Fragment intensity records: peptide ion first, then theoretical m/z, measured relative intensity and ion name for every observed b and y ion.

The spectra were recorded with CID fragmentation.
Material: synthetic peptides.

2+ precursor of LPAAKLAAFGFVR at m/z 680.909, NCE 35
(880.504 10000) y8
(767.420 8818) y7
(624.367 8389) y12 2+
(696.383 4556) y6
(625.346 4055) y5
(1008.599 3523) y9
(665.434 3452) b7
(594.397 3323) b6
(481.313 2939) b5
(478.277 2766) y4
(1079.636 2708) y10
(736.472 2034) b8
(353.218 1946) b4
(1150.673 1919) y11
(883.540 1804) b9
(540.322 1676) y10 2+
(575.840 1388) y11 2+
(282.181 895) b3
(1186.698 847) b12
(504.803 736) y9 2+
(1087.630 570) b11
(940.561 508) b10
(421.256 493) y3
(384.214 394) y7 2+
(274.187 373) y2
(211.144 351) b2
(442.274 261) b9 2+
(544.319 256) b11 2+
(1247.726 126) y12
(333.221 123) b7 2+
(348.695 106) y6 2+

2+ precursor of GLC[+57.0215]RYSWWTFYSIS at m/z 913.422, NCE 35
(860.901 10000) b13 2+
(1109.499 7974) b8
(884.911 7515) y13 2+
(1357.615 5400) b10
(1210.546 5293) b9
(903.425 5215) y7
(923.419 5156) b7
(804.359 5107) b12 2+
(1520.678 4688) b11
(737.340 3086) b6
(717.345 2939) y6
(469.229 2341) y4
(679.311 2136) b10 2+
(616.298 2043) y5
(748.354 1936) y11 2+
(650.308 1484) b5
(1089.504 1106) y8
(1607.710 854) b12
(306.166 670) y3
(487.245 570) b4
(828.369 506) y12 2+
(1176.536 361) y9
(555.253 305) b8 2+
(1495.700 199) y11
(1339.599 170) y10
(462.213 82) b7 2+
(331.143 49) b3

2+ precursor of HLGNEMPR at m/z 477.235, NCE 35
(703.319 10000) y6
(251.150 3860) b2
(816.403 2605) y7
(403.212 878) y3
(551.257 608) b5
(682.298 577) b6
(646.298 433) y5
(272.172 348) y2
(408.705 197) y7 2+
(532.255 192) y4
(175.119 144) y1
(422.215 122) b4
(308.172 102) b3
(779.350 96) b7
(390.179 33) b7 2+
(276.132 24) b5 2+
(323.652 23) y5 2+
(341.652 14) b6 2+

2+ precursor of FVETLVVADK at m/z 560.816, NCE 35
(874.488 10000) y8
(247.144 2412) b2
(531.314 2065) y5
(745.445 1985) y7
(432.245 1252) y4
(590.318 866) b5
(644.398 850) y6
(333.177 725) y3
(689.387 703) b6
(376.187 685) b3
(477.234 564) b4
(788.455 534) b7
(973.556 431) y9
(974.519 361) b9
(859.492 332) b8
(262.140 259) y2
(437.748 107) y8 2+
(487.282 107) y9 2+
(373.226 38) y7 2+
(266.160 4) y5 2+
(322.703 3) y6 2+